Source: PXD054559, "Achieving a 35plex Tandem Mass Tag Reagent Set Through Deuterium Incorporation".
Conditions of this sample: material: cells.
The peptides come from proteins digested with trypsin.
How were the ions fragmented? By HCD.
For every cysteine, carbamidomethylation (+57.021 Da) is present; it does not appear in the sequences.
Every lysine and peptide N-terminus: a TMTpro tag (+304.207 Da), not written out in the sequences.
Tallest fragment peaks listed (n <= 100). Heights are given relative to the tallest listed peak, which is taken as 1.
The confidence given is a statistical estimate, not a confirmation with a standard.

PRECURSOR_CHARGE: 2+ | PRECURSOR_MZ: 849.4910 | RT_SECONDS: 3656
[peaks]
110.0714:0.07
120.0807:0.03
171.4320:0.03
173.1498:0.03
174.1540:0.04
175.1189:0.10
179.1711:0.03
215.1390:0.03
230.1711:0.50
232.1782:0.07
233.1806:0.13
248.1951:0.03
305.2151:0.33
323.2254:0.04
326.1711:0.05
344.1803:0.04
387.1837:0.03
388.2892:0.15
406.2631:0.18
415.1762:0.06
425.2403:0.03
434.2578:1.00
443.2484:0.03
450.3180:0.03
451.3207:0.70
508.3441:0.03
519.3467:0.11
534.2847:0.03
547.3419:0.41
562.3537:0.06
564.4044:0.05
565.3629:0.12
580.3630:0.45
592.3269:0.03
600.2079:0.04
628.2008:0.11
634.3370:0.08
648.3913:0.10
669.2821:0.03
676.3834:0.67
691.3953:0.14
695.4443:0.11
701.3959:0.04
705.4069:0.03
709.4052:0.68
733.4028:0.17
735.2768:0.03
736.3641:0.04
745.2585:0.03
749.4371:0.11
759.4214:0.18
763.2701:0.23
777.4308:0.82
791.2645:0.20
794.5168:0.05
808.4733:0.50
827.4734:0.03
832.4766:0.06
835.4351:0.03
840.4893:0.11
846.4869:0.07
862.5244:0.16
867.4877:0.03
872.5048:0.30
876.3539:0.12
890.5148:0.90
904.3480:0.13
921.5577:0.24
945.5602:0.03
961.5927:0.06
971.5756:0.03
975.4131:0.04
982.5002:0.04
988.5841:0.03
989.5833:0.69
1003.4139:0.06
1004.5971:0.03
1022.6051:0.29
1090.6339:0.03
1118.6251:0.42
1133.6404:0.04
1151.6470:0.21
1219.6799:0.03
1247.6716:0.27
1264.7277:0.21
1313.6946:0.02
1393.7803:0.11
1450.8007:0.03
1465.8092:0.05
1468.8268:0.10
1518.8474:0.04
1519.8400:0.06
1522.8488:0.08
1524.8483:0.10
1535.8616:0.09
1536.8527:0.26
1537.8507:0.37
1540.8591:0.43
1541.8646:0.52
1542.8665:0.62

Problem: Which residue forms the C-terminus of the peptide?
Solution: Lysine (K).

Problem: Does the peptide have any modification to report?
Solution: Negative.

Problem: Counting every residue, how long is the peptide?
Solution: 9 amino acid residues.

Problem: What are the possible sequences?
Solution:
- EIETLVEEK	confident

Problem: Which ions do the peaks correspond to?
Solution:
- 215.1390: int TL
- 305.2151: cleaved tag
- 326.1711: int IET-H2O
- 344.1803: int IET
- 406.2631: a1
- 434.2578: b1
- 443.2484: int ETLV
- 451.3207: y1
- 519.3467: a2
- 547.3419: b2
- 562.3537: y2-H2O
- 580.3630: y2
- 648.3913: a3
- 676.3834: b3
- 691.3953: y3-H2O
- 709.4052: y3
- 749.4371: a4
- 759.4214: b4-H2O
- 777.4308: b4
- 808.4733: y4
- 840.4893: precursor-H2O 2+
- 862.5244: a5
- 872.5048: b5-H2O
- 890.5148: b5
- 921.5577: y5
- 961.5927: a6
- 971.5756: b6-H2O
- 989.5833: b6
- 1004.5971: y6-H2O
- 1022.6051: y6
- 1090.6339: a7
- 1118.6251: b7
- 1133.6404: y7-H2O
- 1151.6470: y7
- 1219.6799: a8
- 1247.6716: b8
- 1264.7277: y8

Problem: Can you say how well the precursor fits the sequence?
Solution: The m/z should be 849.4945 in theory, so the error is -4.1 ppm.

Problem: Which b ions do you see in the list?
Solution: b1, b2, b3, b4, b5, b6, b7 and b8.

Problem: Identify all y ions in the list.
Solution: y1, y2, y3, y4, y5, y6, y7 and y8.

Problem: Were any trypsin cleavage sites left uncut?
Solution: None present.